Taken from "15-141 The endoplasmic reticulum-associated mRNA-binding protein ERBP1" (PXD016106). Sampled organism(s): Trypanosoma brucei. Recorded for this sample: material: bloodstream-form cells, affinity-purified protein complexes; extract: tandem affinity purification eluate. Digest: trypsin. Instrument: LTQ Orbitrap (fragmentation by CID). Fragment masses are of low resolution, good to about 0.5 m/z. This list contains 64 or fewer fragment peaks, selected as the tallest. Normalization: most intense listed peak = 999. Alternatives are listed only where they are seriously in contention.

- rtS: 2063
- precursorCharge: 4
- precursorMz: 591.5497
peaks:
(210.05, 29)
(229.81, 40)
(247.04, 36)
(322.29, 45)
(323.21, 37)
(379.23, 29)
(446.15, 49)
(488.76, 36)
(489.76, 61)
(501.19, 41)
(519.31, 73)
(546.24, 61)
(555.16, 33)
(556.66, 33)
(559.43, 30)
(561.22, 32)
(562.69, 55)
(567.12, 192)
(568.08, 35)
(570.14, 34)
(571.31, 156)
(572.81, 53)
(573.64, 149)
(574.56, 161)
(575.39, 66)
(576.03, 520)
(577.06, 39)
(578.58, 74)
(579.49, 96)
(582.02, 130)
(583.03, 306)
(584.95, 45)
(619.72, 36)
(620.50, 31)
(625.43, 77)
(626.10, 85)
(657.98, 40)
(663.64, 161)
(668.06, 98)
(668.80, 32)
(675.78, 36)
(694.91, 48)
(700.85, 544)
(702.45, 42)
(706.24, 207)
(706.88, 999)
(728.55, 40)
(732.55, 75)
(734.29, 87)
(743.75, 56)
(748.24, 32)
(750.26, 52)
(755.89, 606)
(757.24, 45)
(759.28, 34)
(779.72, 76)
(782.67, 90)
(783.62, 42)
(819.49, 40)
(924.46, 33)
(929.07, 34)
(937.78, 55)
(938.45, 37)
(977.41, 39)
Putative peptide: VM[+15.9949]ENPNVTKDELSASTDKLQK (prob. 0.99)
Mods: oxidation on M2; Mass error: +0.5 ppm; Intensity explained: 15%; Bond coverage: 5 of 20; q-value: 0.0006; Protein match: Heat shock 70 kDa protein, mitochondrial, putative (Tb06.4F7.750, Q585X3); Protein positions: 594-614; Neutral mass: 2362.170 Da; Residues whose order the peaks leave open: V1-M2, E3-N4, P5-N6, T8-K9, D10-K21
Ions assigned:
- b4, 489.76
- y12++, 668.06
- b6, 700.85
- y19+++, 706.24
- y14++, 782.67